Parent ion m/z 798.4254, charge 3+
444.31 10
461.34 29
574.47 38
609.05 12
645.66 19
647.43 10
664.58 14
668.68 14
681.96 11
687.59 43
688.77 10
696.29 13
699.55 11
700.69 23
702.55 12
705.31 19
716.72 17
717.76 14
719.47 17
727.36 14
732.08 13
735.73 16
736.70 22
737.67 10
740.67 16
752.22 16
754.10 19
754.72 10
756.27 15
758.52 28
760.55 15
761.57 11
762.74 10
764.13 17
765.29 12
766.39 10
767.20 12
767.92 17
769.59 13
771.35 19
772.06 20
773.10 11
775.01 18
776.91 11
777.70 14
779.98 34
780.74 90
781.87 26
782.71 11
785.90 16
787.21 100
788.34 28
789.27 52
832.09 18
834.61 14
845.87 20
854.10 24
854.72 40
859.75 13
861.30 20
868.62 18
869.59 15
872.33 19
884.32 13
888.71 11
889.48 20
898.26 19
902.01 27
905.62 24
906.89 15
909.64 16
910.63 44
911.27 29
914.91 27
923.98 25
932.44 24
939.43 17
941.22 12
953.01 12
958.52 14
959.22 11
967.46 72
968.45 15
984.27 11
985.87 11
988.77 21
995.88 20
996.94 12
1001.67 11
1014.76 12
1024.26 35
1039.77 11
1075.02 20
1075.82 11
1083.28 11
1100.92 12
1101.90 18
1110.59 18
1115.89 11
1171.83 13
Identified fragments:
461.34,y4
574.47,y5
687.59,y6
1171.83,y11
780.74,y15^2
1083.28,y22^2
834.61,b9
905.62,b10
740.67,b16^2
854.10,b18^2
910.63,b19^2
967.46,b20^2
1024.26,b21^2
688.77,y6+i
Assignment: IDGHVAAAVAGIM[Oxidation]ADANILINTAR
ID confidence: 99%
Mods: oxidation on M13
Intensity explained: 23%
Precursor neutral mass: 2392.254 Da
Order taken from the database: I1-D2, G3-V9, G11-M13, A14-A16, N17-I18, T22-R24

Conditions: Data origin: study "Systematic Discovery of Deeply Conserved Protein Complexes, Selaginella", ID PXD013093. Species of origin: Selaginella moellendorffii. The sample: run type: fraction series; material: green tissue; extract: native protein extract, size exclusion chromatography; fraction: SEC fraction 12. The digesting enzyme was trypsin. Instrument = Orbitrap Fusion Lumos. Expect fragment mass errors of up to 0.5 m/z.